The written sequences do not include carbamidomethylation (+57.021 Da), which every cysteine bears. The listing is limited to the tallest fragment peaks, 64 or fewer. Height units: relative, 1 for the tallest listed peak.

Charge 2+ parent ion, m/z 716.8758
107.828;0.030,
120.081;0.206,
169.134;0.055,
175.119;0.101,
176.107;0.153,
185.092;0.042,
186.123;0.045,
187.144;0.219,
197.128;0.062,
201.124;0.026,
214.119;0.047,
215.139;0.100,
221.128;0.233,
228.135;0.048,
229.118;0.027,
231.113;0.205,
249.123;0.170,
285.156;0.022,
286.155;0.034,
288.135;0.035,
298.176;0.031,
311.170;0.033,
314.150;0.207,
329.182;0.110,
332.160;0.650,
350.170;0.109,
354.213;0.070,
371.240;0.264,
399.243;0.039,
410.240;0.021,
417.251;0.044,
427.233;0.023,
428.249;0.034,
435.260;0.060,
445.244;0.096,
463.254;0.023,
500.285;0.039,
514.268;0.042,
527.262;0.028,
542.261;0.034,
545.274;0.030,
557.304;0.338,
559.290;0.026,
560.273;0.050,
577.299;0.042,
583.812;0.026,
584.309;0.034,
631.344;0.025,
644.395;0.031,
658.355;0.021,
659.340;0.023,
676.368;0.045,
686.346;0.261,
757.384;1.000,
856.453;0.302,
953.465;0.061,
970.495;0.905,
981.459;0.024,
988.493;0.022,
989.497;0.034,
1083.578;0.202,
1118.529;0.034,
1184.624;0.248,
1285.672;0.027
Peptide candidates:
* FTTINVAEGEPVR (confidence 99%)
PTMs: none; Elemental formula: C63H101N17O21; Calculated mass: 1431.7358 Da; Error: +0.9 ppm; Bonds covered: 11 of 12; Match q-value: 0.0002; From protein: Titin (PSYICH_LOCUS13344, A0A9P0D1M7); Position in protein: 457-469; Residues whose order the peaks leave open: P11-V12
Fragment annotation:
107.828;0.030 [none],
120.081;0.206 [immonium F],
169.134;0.055 [int. PV-CO],
175.119;0.101 [y1],
176.107;0.153 [none],
185.092;0.042 [none],
186.123;0.045 [int. NV-CO],
187.144;0.219 [int. TI-CO],
197.128;0.062 [int. PV],
201.124;0.026 [none],
214.119;0.047 [int. NV],
215.139;0.100 [int. TI],
221.128;0.233 [a2],
228.135;0.048 [int. IN],
229.118;0.027 [none],
231.113;0.205 [b2-H2O],
249.123;0.170 [b2],
285.156;0.022 [int. NVA],
286.155;0.034 [none],
288.135;0.035 [none],
298.176;0.031 [none],
311.170;0.033 [int. TIN-H2O],
314.150;0.207 [none],
329.182;0.110 [int. TIN],
332.160;0.650 [b3-H2O],
350.170;0.109 [b3],
354.213;0.070 [y3-NH3],
371.240;0.264 [y3],
399.243;0.039 [none],
410.240;0.021 [none],
417.251;0.044 [none],
427.233;0.023 [none],
428.249;0.034 [int. TINV],
435.260;0.060 [a4],
445.244;0.096 [b4-H2O],
463.254;0.023 [b4],
500.285;0.039 [y4],
514.268;0.042 [none],
527.262;0.028 [none],
542.261;0.034 [none],
545.274;0.030 [none],
557.304;0.338 [y5],
559.290;0.026 [b5-H2O],
560.273;0.050 [b5-NH3],
577.299;0.042 [b5],
583.812;0.026 [y11-H2O^2],
584.309;0.034 [y11-NH3^2],
631.344;0.025 [none],
644.395;0.031 [none],
658.355;0.021 [b6-H2O],
659.340;0.023 [b6-NH3],
676.368;0.045 [b6],
686.346;0.261 [y6],
757.384;1.000 [y7],
856.453;0.302 [y8],
953.465;0.061 [y9-NH3],
970.495;0.905 [y9],
981.459;0.024 [none],
988.493;0.022 [none],
989.497;0.034 [none],
1083.578;0.202 [y10],
1118.529;0.034 [none],
1184.624;0.248 [y11],
1285.672;0.027 [y12]

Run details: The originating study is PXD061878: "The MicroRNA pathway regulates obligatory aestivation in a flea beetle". Sample species: Psylliodes chrysocephalus. Sample conditions: material: whole body, adult females (pool of 4). Protein cleavage by trypsin. For these measurements the instrument was Q Exactive and fragmentation was done by HCD.